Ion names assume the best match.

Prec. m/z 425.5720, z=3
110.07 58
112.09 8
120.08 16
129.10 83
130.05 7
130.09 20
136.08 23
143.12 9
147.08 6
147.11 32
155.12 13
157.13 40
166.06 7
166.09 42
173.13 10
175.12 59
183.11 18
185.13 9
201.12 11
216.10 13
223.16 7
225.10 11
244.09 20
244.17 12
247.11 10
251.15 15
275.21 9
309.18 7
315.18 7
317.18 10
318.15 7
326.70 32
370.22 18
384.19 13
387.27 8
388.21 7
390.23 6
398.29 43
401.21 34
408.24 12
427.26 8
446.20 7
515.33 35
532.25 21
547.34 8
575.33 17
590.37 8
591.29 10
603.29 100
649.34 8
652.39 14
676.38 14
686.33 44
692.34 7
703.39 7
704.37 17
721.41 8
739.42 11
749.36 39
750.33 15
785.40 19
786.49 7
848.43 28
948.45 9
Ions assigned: imm H at 110.07, y1-18 at 129.10, y1-17 at 130.09, y1 at 147.11, a2 at 223.16, y2 at 244.17, b2 at 251.15, b3 at 388.21
Best candidate: LHHWLESKPK (prob. 90%)
Calculated monoisotopic mass: 1273.6931 Da
Precursor mass error: +0.8 ppm
Intensity explained: 19%
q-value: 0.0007
Probably co-isolated: VM(+15.99)AMPER (2+, m/z 425.20): y1 at 175.12, b2 at 247.11, b3 at 318.15, y3 at 401.21, y4 at 532.25, y5 at 603.29

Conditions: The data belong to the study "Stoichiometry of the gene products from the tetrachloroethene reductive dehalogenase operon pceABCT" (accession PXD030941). Sonication lysis, ultracentrifugation into soluble and membrane fractions, RapiGest, reduction/alkylation, Trypsin/LysC digestion, C18 stage tip; nanoLC C18 150 min gradient on Orbitrap Exploris 480, DDA top10 HCD. The proteins were cleaved with trypsin. Tandem mass spectra were obtained on Orbitrap Exploris 480.